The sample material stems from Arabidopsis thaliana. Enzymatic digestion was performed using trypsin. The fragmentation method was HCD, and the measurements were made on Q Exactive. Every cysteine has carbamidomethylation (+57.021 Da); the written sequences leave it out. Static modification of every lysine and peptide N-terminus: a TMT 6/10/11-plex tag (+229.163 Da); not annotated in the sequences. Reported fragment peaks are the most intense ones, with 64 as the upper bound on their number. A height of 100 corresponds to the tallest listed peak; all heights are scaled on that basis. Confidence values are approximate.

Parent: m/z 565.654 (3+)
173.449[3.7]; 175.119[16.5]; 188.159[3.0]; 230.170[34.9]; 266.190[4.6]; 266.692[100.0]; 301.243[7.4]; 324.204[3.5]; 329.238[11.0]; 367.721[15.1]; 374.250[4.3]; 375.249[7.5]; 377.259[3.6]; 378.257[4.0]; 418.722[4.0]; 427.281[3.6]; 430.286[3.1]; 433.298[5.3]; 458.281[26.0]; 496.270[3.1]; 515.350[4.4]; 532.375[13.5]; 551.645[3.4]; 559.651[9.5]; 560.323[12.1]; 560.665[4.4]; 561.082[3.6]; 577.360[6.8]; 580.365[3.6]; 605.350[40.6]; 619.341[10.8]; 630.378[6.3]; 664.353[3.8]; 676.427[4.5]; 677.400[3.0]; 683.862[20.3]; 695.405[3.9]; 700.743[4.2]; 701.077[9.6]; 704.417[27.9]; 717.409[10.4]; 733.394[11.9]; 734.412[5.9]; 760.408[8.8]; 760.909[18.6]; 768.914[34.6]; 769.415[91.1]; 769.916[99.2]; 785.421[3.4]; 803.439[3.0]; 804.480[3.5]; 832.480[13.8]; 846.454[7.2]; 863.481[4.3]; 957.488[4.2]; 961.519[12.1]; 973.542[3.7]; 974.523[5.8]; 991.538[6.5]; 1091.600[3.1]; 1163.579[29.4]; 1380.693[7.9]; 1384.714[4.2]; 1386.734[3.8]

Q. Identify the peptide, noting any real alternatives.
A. VEFVQESDKR - 99%

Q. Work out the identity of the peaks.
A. 175.119 y1 | 230.170 tag ion | 266.692 y2 2+ | 301.243 a1 | 324.204 y3 2+ | 329.238 b1 | 367.721 y4 2+ | 430.286 a2 | 458.281 b2 | 496.270 y6 2+ | 515.350 y2-NH3 | 532.375 y2 | 559.651 parent-H2O 3+ | 560.323 internal-SDK | 605.350 b3 | 619.341 y8 2+ | 630.378 y3-NH3 | 676.427 a4 | 683.862 y9 2+ | 704.417 b4 | 717.409 y4-NH3 | 804.480 a5 | 832.480 b5 | 846.454 y5-NH3 | 863.481 y5 | 961.519 b6 | 991.538 y6 | 1163.579 b8

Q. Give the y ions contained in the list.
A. y1, y2, y3, y4, y5, y6, y8 and y9.

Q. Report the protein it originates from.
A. DEAD-box ATP-dependent RNA helicase 11 (RH11, Q8LA13), residues 382 to 391 (shared; other genes: 1).